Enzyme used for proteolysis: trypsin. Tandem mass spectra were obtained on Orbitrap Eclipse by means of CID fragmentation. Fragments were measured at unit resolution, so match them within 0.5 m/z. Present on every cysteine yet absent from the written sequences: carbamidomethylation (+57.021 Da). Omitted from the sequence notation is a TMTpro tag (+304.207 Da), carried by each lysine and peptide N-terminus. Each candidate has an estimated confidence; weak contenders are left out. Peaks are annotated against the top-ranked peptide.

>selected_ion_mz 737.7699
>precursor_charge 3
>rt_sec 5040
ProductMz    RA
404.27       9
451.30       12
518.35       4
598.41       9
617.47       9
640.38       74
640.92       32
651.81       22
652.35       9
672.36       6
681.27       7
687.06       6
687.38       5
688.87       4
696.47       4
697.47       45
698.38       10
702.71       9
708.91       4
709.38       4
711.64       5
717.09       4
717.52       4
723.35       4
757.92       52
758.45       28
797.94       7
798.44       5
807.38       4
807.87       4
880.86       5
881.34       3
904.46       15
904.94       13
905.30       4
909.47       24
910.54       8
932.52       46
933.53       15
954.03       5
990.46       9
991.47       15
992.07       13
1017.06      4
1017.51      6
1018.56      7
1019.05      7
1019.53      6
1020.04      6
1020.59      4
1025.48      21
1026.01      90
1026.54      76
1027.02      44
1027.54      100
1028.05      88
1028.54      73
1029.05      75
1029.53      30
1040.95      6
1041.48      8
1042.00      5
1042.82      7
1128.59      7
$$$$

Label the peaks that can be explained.
640.38,y8++
757.92,b11++
932.52,b6
697.47,y3
909.47,y5
651.81,b9++
933.53,b6 iso1
904.46,y13++
451.30,y1
698.38,y3 iso1
404.27,b1
617.47,b3
598.41,y2
910.54,y5 iso1
797.94,y11++
687.38,b4-NH3
807.38,b12++
518.35,b2

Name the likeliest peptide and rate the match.
1) VNVSLDTLRPDVFK [confident, 99%]

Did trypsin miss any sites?
None were missed.